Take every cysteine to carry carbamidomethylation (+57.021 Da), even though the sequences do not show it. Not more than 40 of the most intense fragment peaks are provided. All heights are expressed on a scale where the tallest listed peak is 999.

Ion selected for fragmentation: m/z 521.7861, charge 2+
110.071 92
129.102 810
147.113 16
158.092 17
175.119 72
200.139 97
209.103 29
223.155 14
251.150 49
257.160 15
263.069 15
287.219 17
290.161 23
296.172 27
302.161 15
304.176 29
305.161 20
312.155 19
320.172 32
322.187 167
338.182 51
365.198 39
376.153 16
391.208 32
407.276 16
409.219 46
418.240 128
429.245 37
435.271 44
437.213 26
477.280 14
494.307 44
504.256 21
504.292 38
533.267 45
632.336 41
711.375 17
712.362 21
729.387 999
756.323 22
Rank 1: GGAKPVDTAAR - high, 99%
Error: +0.9 ppm; Bonds covered: 6 of 10; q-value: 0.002; From protein: Eukaryotic translation initiation factor 4B (EIF4B, P23588); Neutral mass: 1041.558 Da; Peptide ends: one end was not made by the enzyme
Peaks accounted for: 729.39: y7; 418.24: y4; 200.14: AK internal; 175.12: y1; 533.27: y5; 632.34: y6; 365.20: y7^2+; 429.25: y8^2+; 296.17: b4-H2O; 712.36: y7-NH3; 312.16: PVD internal; 711.38: y7-H2O; 158.09: a3; 257.16: GAK internal

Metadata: Species: Homo sapiens. Recorded for this sample: material: right atrium biopsy; clinical group: mitral valve regurgitation; fraction: 6. Protease: trypsin. Tandem mass spectra were obtained on Q Exactive by means of HCD fragmentation.